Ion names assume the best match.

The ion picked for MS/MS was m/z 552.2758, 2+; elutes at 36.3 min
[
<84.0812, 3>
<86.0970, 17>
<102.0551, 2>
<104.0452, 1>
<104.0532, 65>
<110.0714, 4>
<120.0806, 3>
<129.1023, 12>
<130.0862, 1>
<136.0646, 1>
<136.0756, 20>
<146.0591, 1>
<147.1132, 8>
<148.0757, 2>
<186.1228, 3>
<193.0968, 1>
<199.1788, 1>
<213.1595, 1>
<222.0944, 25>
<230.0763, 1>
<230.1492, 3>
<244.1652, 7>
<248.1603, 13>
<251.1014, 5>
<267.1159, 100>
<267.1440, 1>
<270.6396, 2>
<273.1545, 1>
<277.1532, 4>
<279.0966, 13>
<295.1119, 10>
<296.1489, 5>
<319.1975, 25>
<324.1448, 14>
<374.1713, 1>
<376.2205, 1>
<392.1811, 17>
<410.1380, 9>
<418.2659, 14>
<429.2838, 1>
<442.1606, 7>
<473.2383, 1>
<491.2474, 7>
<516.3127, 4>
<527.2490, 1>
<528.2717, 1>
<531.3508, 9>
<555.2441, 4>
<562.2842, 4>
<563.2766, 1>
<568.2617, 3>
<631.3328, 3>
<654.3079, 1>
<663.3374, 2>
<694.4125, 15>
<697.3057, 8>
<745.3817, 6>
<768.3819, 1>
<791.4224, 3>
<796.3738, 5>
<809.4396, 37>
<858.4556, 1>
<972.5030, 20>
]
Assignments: imm(K-NH3) 84.0812 | imm(L/I) 86.0970 | imm(M) 104.0532 | y1-H2O 129.1023 | y1-NH3 130.0862 | imm(Y) 136.0756 | y1 147.1132 | internal LV 213.1595 | y2-H2O 230.1492 | y2 248.1603 | internal YD-CO 251.1014 | a2 267.1159 | internal YL 277.1532 | internal YD 279.0966 | b2 295.1119 | y3 319.1975 | internal YLV 376.2205 | internal DYL 392.1811 | b3 410.1380 | y4 418.2659 | internal YDY 442.1606 | internal DYLV 491.2474 | y5 531.3508 | internal YDYL 555.2441 | y6 694.4125 | y7-H2O 791.4224 | y7 809.4396 | y8 972.5030
Hits:
  MYDYLVATK [near certain, 99%]
Modified residues: none | Elemental formula: C51H78N10O15S | Monoisotopic mass: 1102.5369 Da | Intensity explained: 78% | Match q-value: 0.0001 | Protein match: Aconitate hydratase, mitochondrial (PSYICH_LOCUS15597, A0A9P0GMS2) | Protein's organism: Psylliodes chrysocephalus | Neutral mass: 1102.537 Da | Residues whose order the peaks leave open: none
Likely interfering peptide: HWPFEVLNDSGKPK, charge 3, m/z 551.95; its peaks: y2 244.1652 | b2 324.1448 | y4 429.2838 | y5 516.3127 | b5 697.3057 | y7 745.3817 | b6 796.3738

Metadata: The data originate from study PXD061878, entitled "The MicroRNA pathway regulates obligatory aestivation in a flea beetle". Origin (species): Psylliodes chrysocephalus. Recorded for this sample: material: whole body, adult females (pool of 4). Protein digestion was performed with trypsin. Measured on Q Exactive (HCD).